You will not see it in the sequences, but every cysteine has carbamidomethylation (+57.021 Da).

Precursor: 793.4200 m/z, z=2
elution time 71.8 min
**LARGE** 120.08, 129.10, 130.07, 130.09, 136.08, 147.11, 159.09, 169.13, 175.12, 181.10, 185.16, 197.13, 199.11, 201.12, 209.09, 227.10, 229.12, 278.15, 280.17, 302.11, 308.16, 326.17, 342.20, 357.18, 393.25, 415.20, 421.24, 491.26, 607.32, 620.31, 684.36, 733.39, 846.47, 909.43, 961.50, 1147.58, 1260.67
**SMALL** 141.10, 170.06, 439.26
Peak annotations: 147.11 [y1 +K], 278.15 [y2 +M], 491.26 [y4 +NV], 620.31 [y5 +E], 733.39 [y6 +L], 846.47 [y7 +I], 961.50 [y8 +D], 1147.58 [y9 +W], 1260.67 [y10 +I], 227.10 [b2 +EP], 326.17 [b3 +V], 439.26 [b4 +I], 129.10 [y1-H2O], 130.09 [y1-NH3], 209.09 [b2-H2O], 308.16 [b3-H2O], 421.24 [b4-H2O], 607.32 [b5-H2O], 199.11 [a2], 169.13 [internal-PV-CO], 197.13 [internal-PV], 201.12 [internal-DI-CO], 229.12 [internal-DI], 302.11 [internal-WD], 342.20 [internal-DIL], 357.18 [internal-LEN], 415.20 [internal-IWD], 159.09 [immonium W]
Peptide matches: {"EPVIWDILENVMK": "confident"}
Mods: none; Formula: C73H116N16O21S; Mass error: +2.1 ppm; Cleavages seen: 10 of 12

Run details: Digestion of the proteins employed trypsin. Recorded with HCD fragmentation (instrument: Q Exactive).